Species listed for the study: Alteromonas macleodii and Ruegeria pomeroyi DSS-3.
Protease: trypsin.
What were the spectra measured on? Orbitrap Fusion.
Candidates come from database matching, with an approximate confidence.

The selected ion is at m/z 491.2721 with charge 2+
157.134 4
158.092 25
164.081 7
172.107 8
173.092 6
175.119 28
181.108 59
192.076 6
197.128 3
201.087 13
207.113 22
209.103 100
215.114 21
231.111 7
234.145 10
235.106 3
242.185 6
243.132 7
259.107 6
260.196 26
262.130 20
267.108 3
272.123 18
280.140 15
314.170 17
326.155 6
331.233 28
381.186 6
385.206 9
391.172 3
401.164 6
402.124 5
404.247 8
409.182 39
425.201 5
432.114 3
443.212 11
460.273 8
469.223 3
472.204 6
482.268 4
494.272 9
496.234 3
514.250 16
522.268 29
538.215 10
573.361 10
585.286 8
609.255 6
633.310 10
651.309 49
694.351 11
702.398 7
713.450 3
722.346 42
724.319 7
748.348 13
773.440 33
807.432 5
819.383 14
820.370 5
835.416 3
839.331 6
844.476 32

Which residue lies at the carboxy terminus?
Lysine, symbol K.

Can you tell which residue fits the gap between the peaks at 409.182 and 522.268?
The gap comes to 113.086. The residue that fits is leucine or isoleucine (L/I), residue mass 113.084.

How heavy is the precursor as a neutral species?
980.530 Da, where the mass equals 2 times (m/z − 1.00728).

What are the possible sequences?
HAAEIEALK
Reliability: 99%
Competing matches: n/a

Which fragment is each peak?
209.103 (b2) | 181.108 (a2) | 651.309 (b6) | 722.346 (b7) | 409.182 (b4) | 773.440 (y7) | 844.476 (y8) | 522.268 (b5) | 331.233 (y3) | 260.196 (y2) | 262.130 (b3-H2O) | 272.123 (int AAE) | 314.170 (int AEI) | 280.140 (b3) | 201.087 (int AE) | 443.212 (int AEIE) | 694.351 (a7) | 573.361 (y5) | 494.272 (a5) | 385.206 (int AAEI) | 460.273 (y4) | 243.132 (int EI) | 702.398 (y6) | 242.185 (y2-H2O) | 326.155 (b6++) | 173.092 (int AE-CO) | 381.186 (a4) | 482.268 (parent-H2O++) | 391.172 (b4-H2O)

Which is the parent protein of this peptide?
WHEP-TRS domain-containing protein (SPO1866, Q5LSA2, Ruegeria pomeroyi), residues 69 to 77.

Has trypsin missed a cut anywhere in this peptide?
No missed cleavages.

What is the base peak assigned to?
m/z 209.103 = b2; the first 2 residues (HA), charge 1+.